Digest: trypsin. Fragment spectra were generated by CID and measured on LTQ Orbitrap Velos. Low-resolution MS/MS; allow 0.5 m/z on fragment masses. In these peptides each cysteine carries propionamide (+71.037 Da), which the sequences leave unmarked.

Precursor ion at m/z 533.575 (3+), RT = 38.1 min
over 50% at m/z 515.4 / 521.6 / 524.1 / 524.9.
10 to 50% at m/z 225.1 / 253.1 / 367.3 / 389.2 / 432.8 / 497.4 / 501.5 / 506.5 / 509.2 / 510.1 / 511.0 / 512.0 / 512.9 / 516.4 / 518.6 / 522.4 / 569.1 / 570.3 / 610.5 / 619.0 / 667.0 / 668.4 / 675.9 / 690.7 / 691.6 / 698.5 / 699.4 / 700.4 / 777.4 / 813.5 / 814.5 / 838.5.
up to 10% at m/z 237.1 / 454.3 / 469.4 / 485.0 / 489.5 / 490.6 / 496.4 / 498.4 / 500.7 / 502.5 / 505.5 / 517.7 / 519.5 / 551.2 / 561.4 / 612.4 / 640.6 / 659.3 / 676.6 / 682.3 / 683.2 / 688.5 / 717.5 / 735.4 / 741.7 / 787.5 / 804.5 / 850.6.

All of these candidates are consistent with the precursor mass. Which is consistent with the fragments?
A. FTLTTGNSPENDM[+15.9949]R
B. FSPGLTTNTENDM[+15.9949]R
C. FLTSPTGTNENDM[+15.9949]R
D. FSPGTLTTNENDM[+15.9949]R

FTLTTGNSPENDM[+15.9949]R, listed as A.

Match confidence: 99%
Assigned peaks: 551.2 y4 | 777.4 y6 | 389.2 y6++ | 432.8 y7++ | 518.6 y9++ | 569.1 y10++ | 675.9 y12++ | 735.4 b7